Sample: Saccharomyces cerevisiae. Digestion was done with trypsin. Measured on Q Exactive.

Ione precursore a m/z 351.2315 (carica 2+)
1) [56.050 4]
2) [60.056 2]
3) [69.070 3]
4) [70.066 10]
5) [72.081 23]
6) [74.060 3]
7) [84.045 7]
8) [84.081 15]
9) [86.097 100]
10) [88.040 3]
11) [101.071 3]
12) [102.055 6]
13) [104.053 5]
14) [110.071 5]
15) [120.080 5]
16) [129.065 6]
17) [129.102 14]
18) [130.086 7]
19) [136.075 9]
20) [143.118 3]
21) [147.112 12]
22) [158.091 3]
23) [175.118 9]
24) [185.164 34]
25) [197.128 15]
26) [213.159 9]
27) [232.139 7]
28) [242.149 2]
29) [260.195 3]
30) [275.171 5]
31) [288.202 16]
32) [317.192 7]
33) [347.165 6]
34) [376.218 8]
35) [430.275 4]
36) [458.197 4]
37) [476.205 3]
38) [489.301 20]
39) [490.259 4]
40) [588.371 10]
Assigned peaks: y1 +K = 147.112; y3 +GA = 275.171; y4 +T = 376.218; y5 +L = 489.301; y6 +V = 588.371; b2 +IV = 213.159; y1-H2O = 129.102; y1-NH3 = 130.086; a2 = 185.164; int(GA-CO) = 101.071; int(GA) = 129.065; V immonium = 72.081; T immonium = 74.060; K-NH3 immonium = 84.081; L/I immonium = 86.097
Proposed sequence: IVLTGAK
Reliability: fairly confident, 95%
Chemical formula: C32H60N8O9 | Monoisotopic mass: 700.4483 Da | Precursor mass error: +0.2 ppm | Share of listed intensity explained: 65% | Cleavages seen: 5 of 6 | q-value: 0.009 | Protein match: TATA-box-binding protein (SPT15, P13393) | Organism: Saccharomyces cerevisiae | Precursor neutral mass: 700.448 Da | Stretches of unproven order: G5-A6